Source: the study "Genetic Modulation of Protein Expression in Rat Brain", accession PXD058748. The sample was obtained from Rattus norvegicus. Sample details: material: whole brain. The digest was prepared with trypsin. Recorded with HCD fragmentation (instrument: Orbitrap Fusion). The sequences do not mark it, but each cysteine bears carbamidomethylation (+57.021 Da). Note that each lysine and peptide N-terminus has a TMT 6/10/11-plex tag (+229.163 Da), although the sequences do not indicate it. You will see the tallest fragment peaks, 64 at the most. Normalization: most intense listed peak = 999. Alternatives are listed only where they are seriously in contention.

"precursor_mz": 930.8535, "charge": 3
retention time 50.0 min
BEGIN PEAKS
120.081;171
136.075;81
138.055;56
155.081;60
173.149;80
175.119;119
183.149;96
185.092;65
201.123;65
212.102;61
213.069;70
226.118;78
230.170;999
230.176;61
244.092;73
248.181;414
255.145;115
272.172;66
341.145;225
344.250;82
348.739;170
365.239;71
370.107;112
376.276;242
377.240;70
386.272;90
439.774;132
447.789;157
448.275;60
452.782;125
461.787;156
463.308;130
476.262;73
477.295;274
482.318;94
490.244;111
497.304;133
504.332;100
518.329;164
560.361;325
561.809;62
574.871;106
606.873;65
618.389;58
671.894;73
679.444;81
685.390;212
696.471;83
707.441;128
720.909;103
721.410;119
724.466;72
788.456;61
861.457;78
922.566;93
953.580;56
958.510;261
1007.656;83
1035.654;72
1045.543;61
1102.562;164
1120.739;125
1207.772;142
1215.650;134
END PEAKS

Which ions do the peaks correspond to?
175.119 y1
272.172 y2
476.262 y4
861.457 y9
958.510 y10
1045.543 y11
1102.562 y12
1215.650 y13
386.272 b1
724.466 b4
922.566 b6
461.787 b6^2
1035.654 b7
518.329 b7^2
574.871 b8^2
618.389 b9^2
788.456 b12^2
255.145 y2-NH3
497.304 b2-NH3
707.441 b4-NH3
452.782 b6-H2O^2
696.471 a4
1007.656 a7
212.102 PGG internal
341.145 PQD internal
120.081 Imm-F
230.170 tag ion

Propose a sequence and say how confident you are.
RQPIPTLLSPQDLGSPGGSALGFPR [very high]

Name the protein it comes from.
SRC kinase signaling inhibitor 1 (Srcin1, A0ABK0LBK2), residues 1173 to 1197.